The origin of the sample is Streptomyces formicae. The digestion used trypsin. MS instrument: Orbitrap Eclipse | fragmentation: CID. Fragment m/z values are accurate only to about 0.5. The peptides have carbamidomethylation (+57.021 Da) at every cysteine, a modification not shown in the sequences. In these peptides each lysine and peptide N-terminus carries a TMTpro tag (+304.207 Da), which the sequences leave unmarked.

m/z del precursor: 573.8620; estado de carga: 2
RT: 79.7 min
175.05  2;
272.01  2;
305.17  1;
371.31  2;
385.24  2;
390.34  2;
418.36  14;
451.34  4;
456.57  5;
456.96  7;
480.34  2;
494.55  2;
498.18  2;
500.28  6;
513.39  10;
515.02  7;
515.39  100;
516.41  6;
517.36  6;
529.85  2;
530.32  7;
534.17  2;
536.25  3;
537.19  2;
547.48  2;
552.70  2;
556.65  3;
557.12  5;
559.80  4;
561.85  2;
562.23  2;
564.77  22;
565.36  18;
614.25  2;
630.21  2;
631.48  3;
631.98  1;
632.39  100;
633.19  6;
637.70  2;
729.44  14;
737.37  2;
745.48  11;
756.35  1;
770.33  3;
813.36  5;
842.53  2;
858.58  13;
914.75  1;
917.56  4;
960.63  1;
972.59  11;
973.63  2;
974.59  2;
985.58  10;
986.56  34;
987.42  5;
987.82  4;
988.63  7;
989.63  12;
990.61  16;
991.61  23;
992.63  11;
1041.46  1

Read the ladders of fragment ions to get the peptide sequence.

From precursor m/z 573.8620 and charge 2+, the neutral mass comes to 1145.709 Da.

b series, N-terminal residue first, counted from a proton (1.007):
b1 418.36: +417.35 = L/I with the terminal +304.21
b2 517.36: +99.00 = V
b3 632.39: +115.03 = D
b4 745.48: +113.09 = L/I
b5 858.58: +113.10 = L/I
b6 972.59: +114.01 = N
Spacing between the final b ion and MH+ minus water: 156.12 = R

So the match is IVDILNR, and its mass works out to 1145.709 Da. Note that the steps do not separate L from I.

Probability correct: 0.99
Interpreted peaks: y4 at 515.39, y6 +VD at 729.44, b1 +I at 418.36, b2 +V at 517.36, b3 +D at 632.39, b4 +I at 745.48, b5 +L at 858.58, b6 +N at 972.59, a1 at 390.34, parent-H2O^2 at 564.77, y4 13C at 516.41, b3 13C at 633.19, b6 13C at 973.63